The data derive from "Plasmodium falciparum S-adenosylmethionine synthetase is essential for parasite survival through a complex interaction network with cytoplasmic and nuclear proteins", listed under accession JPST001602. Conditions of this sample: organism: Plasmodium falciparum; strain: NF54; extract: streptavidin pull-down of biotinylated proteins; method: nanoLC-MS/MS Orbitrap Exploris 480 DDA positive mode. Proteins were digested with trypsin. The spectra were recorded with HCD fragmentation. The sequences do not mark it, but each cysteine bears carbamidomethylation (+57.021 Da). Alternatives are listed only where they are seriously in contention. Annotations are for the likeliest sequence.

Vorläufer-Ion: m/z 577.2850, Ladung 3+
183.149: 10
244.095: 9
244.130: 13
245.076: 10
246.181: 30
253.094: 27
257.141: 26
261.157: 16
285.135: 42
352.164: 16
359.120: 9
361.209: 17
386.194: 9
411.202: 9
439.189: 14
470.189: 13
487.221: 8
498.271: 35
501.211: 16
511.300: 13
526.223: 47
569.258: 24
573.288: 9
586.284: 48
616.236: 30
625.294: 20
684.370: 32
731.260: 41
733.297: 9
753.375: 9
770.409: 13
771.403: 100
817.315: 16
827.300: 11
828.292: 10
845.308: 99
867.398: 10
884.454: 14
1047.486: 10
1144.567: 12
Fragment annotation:
244.13  b2+
261.16  y2+
285.14  b5-NH3++
359.12  int DEN
470.19  b4-NH3+
487.22  b4+
511.30  y4+
569.26  b5-NH3+
586.28  b5+
753.38  y6-NH3+
770.41  y6+
867.40  y7-NH3+
884.45  y7+
1047.49  y8+
1144.57  y9+
Assignment: KDENVPYNMQHLNK
ID confidence: secure
Alternative assignments: none in contention
Modifications: none; Calculated mass: 1728.8254 Da; Cleavages seen: 8 of 13; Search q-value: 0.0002
Probable second peptide in the scan: HFTDDDNISSVHDVK (3+, m/z 576.93): y2+ 246.18, y3+ 361.21, y4+ 498.27, b4+ 501.21, b5+ 616.24, y6+ 684.37, y7+ 771.40, b7+ 845.31